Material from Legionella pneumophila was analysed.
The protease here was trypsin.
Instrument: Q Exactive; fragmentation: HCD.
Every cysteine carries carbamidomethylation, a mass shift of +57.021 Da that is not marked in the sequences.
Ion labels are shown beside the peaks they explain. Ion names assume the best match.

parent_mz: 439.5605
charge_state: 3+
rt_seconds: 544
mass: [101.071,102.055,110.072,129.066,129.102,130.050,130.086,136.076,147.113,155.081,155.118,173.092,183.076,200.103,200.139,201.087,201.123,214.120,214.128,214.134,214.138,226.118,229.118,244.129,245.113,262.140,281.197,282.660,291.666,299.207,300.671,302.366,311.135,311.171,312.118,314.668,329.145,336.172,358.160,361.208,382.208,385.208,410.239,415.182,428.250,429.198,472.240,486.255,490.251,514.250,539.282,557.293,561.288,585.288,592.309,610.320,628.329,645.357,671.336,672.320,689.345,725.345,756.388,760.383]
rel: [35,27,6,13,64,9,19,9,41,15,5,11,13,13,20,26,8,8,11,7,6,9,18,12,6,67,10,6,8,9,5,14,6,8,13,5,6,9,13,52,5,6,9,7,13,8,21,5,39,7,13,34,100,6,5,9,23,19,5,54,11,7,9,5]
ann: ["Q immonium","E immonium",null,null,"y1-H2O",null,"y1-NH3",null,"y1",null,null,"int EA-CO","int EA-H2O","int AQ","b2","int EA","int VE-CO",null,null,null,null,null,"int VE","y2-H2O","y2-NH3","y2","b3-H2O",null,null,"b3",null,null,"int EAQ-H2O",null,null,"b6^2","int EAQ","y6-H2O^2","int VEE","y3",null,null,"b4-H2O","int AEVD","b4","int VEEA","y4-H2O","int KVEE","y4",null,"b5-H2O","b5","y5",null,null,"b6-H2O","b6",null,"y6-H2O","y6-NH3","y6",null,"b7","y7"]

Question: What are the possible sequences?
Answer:
#1 AKVEEAQAEVDK: almost certain, 99%

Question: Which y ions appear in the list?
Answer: y1, y2, y3, y4, y5, y6 and y7.